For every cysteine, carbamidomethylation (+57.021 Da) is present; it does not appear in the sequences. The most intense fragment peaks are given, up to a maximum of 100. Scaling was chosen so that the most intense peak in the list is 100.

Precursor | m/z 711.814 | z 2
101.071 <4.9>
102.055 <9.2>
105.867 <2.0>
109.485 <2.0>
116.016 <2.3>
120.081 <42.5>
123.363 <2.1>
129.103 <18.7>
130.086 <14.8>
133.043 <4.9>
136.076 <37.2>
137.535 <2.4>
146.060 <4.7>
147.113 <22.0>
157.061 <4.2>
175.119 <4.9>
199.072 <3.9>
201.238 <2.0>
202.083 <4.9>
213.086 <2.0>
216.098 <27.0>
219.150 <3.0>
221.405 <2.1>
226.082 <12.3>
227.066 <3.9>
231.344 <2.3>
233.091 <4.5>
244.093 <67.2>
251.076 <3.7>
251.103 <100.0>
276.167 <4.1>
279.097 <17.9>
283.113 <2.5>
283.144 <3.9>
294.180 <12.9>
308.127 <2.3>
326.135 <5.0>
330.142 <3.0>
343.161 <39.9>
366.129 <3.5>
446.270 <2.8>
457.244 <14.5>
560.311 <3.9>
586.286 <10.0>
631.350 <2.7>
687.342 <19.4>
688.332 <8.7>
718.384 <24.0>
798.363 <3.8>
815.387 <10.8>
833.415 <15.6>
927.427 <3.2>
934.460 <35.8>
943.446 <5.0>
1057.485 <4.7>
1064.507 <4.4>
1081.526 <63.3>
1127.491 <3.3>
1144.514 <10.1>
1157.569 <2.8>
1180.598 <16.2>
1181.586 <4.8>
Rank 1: DYSNQQTEYFK
Conf.: 99%
Formula: C63H87N15O23
Calculated monoisotopic mass: 1421.6099 Da
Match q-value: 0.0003
Neutral mass: 1421.613 Da
Peak assignments:
147.113 → y1
294.180 → y2
457.244 → y3
586.286 → y4
687.342 → y5
815.387 → y6
943.446 → y7
1057.485 → y8
1144.514 → y9
279.097 → b2
366.129 → b3
129.103 → y1-H2O
130.086 → y1-NH3
798.363 → y6-NH3
1127.491 → y9-NH3
251.103 → a2
202.083 → internal-SN
330.142 → internal-SNQ
101.071 → immonium Q
102.055 → immonium E
120.081 → immonium F
136.076 → immonium Y

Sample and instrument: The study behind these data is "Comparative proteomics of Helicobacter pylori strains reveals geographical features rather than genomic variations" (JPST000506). Experimental condition: organism: Helicobacter pylori. The sample was digested using trypsin.